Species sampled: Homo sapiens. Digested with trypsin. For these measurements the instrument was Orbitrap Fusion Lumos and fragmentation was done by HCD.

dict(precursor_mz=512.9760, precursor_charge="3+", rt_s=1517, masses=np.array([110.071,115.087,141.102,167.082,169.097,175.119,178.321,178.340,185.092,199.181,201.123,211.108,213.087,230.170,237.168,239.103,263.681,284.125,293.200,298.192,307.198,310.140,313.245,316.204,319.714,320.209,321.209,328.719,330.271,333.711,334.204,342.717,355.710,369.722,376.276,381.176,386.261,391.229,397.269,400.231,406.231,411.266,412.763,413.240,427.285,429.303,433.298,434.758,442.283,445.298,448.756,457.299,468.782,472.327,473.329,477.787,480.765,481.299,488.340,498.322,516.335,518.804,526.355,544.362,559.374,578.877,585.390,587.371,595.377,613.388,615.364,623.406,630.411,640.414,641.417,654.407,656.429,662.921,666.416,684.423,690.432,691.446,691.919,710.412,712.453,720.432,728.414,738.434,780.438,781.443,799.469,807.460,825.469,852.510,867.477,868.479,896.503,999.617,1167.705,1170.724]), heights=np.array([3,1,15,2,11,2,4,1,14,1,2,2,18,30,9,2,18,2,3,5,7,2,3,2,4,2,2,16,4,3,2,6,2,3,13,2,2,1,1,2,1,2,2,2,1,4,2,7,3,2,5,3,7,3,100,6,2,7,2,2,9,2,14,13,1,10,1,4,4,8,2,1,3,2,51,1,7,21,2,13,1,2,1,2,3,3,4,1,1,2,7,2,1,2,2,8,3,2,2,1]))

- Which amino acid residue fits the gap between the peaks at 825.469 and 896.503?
  The spacing comes out at 71.034. That corresponds to alanine (A), residue mass 71.037.

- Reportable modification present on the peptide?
  Yes. On the peptide: a TMT 6/10/11-plex tag on K5 and a TMT 6/10/11-plex tag on K11.

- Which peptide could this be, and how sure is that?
  PDPAK[TMT6plex]SAPAPK[TMT6plex] (very high, 99%)

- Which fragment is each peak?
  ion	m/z
PA-CO internal	141.10
PA internal	169.10
a2	185.09
b2	213.09
intact tag	230.17
y2 2+	237.17
DPA internal	284.13
b3	310.14
y4 2+	321.21
b5 2+	369.72
y1	376.28
b4	381.18
b6 2+	413.24
K[TMT6plex]S-H2O internal	427.29
AK[TMT6plex] internal	429.30
y9 3+	442.28
K[TMT6plex]S internal	445.30
b7 2+	448.76
y2	473.33
AK[TMT6plex]S-H2O internal	498.32
AK[TMT6plex]S internal	516.34
y3-H2O	526.36
y3	544.36
y7 2+	578.88
AK[TMT6plex]SA internal	587.37
PAK[TMT6plex]S internal	613.39
y4-H2O	623.41
y4	641.42
y9-NH3 2+	654.41
y9 2+	662.92
PAK[TMT6plex]SA internal	684.42
y5	712.45
y10 2+	720.43
b5	738.43
b6-H2O	807.46
b6	825.47
b7	896.50